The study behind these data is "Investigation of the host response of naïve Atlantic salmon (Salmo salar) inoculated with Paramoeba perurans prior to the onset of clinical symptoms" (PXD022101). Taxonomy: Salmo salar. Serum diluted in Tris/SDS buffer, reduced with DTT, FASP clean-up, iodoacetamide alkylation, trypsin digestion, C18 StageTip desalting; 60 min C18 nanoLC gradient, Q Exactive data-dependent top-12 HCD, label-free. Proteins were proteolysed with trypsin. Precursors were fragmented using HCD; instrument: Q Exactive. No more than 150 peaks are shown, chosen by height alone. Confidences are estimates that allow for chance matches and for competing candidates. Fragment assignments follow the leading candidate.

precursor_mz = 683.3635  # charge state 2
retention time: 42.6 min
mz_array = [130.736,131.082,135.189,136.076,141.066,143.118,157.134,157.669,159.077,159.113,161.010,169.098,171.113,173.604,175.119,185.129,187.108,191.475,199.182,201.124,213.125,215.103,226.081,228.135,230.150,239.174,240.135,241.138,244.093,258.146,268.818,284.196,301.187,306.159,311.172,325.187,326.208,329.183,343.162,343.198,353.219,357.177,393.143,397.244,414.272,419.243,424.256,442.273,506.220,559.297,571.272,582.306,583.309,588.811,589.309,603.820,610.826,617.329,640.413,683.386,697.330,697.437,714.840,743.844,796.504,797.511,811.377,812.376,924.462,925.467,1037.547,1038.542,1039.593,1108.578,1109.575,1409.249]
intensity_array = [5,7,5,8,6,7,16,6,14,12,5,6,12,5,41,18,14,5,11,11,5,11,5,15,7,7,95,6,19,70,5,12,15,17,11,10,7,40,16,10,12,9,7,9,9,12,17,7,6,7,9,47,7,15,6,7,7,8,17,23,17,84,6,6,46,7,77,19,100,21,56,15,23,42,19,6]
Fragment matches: 924.462 y7, 240.135 b3-H2O, 811.377 y6, 258.146 b3, 1037.547 y8, 582.306 y4, 1108.578 y9, 175.119 y1, 329.183 b4, 925.467 y7 M+1, 1109.575 y9 M+1, 812.376 y6 M+1, 185.129 AL internal, 424.256 b5-H2O, 306.159 y2, 697.330 y5, 157.134 AL-CO internal, 343.162 IND internal, 301.187 a4, 228.135 IN internal, 1038.542 y8 M+1, 159.077 b2, 187.108 SV internal, 284.196 VAL internal, 159.113 SV-CO internal, 419.243 y3, 171.113 VA internal, 311.172 b4-H2O, 136.076 imm(Y), 143.118 VA-CO internal, 393.143 NDY internal, 230.150 a3, 131.082 a2, 583.309 y4 M+1, 241.138 b3-H2O M+1, 141.066 b2-H2O, 169.098 SV-H2O internal
Sequence: ASVALINDYIMR
Probability correct: 99%
Not ruled out: -
Mods: none
Elemental formula: C60H100N16O18S
Monoisotopic mass: 1364.7122 Da
Precursor mass error: +0.2 ppm
Intensity explained: 67%
Bond coverage: 10 of 11
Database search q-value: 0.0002
Species: Salmo salar
Measured neutral mass: 1364.712 Da
Order not shown by the fragments: A1-S2
Likely interfering peptide: VDINEVGPLALAR (2+, m/z 683.89): 215.103 b2, 571.272 b5, 640.413 y6, 697.437 y7, 796.504 y8, 1039.593 y10